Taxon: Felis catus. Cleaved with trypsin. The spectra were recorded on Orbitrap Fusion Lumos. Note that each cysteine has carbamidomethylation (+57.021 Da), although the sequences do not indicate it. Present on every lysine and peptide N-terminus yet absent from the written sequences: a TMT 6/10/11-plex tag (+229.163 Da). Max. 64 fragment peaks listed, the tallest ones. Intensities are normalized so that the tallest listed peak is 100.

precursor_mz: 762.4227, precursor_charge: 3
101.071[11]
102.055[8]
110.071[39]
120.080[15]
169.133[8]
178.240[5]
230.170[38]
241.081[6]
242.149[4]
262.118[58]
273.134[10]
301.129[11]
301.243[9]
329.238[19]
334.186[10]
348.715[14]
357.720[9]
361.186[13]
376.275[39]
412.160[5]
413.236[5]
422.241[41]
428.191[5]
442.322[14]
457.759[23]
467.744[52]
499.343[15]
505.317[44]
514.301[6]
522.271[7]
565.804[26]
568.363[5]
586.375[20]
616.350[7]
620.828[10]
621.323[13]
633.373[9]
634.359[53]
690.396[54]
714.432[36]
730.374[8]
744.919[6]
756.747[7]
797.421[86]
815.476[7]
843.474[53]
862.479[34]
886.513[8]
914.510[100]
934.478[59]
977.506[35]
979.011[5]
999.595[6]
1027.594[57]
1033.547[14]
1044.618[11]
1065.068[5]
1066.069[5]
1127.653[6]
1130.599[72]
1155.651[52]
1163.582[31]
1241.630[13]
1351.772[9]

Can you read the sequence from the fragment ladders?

A precursor at m/z 762.4227 with charge 3+ means a neutral mass of 2284.246 Da.

From a start of water plus a proton (19.018), the y ions read from the C-terminal end:
y1 376.275: +357.257 = K(+229.16)
y2 505.317: +129.042 = E
y3 634.359: +129.042 = E
y4 797.421: +163.062 = Y
y5 934.478: +137.057 = H
y6 1033.547: +99.069 = V
y7 1130.599: +97.052 = P
What is left from the last y ion to MH+: 1154.65 = residues left unassigned

The b series is read from the N-terminus and starts from a proton (1.007):
b1 329.238: +328.231 = V with the terminal +229.16
b2 442.322: +113.084 = L/I
b3 499.343: +57.021 = G
b4 586.375: +87.032 = S
b5 714.432: +128.057 = Q
b6 843.474: +129.042 = E
b7 914.510: +71.036 = A
b8 1027.594: +113.084 = L/I
b9 1155.651: +128.057 = Q
b11 1351.772: +196.121 = a gap that fits P + V (order open)

Peptide: VLGSQEALQPVHYEEK | calculated mass: 2284.247 Da. Telling L from I takes more than these masses.

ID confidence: very high
Fragment ions:
y1	376.275
y2	505.317
y3	634.359
y4	797.421
y5	934.478
y5 2+	467.744
y6	1033.547
y7	1130.599
y7 2+	565.804
y15 2+	979.011
b1	329.238
b2	442.322
b3	499.343
b4	586.375
b5	714.432
b6	843.474
b7	914.510
b8	1027.594
b9	1155.651
b11	1351.772
b12 2+	744.919
y3-H2O	616.350
y8-NH3	1241.630
y8-H2O 2+	620.828
y8-NH3 2+	621.323
b4-H2O	568.363
a1	301.243
a6	815.476
a7	886.513
a8	999.595
a9	1127.653
precursor-NH3 3+	756.747
int(LQ)	242.149
int(HY-CO)	273.134
int(HY)	301.129
int(PVH)	334.186
immonium Q	101.071
immonium E	102.055
immonium H	110.071
cleaved tag	230.170